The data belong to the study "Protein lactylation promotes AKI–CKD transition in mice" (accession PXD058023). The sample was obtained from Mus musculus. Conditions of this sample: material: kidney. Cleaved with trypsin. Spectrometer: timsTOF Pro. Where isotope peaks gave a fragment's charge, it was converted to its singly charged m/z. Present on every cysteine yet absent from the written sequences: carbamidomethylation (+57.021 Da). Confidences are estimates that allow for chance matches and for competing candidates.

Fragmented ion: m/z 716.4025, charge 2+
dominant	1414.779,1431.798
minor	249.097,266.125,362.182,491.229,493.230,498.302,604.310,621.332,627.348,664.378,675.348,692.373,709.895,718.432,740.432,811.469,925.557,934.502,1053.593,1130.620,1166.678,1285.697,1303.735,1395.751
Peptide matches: {"QHIELALEK(hib)HK": "90%"}
Chemical formula: C64H106N18O19
Calculated mass: 1430.7882 Da
Cleavages seen: 8 of 10
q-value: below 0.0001
Protein match: MICOS complex subunit Mic60 (Immt, Q8CAQ8)
Taxon: Mus musculus
Neutral mass: 1430.790 Da
Stretches of unproven order: E4-L5, K9-H10
Identified fragments: [(1431.798, "parent"), (1053.593, "y8"), (811.469, "y6"), (1166.678, "y9"), (1303.735, "y10"), (627.348, "y4"), (604.310, "b5-NH3"), (692.373, "b6"), (362.182, "b3-NH3"), (740.432, "y5"), (675.348, "b6-NH3"), (249.097, "b2-NH3"), (266.125, "b2"), (621.332, "b5"), (1285.697, "b10"), (934.502, "b8"), (498.302, "y3"), (664.378, "a6"), (491.229, "b4-NH3"), (1130.620, "b9-H2O")]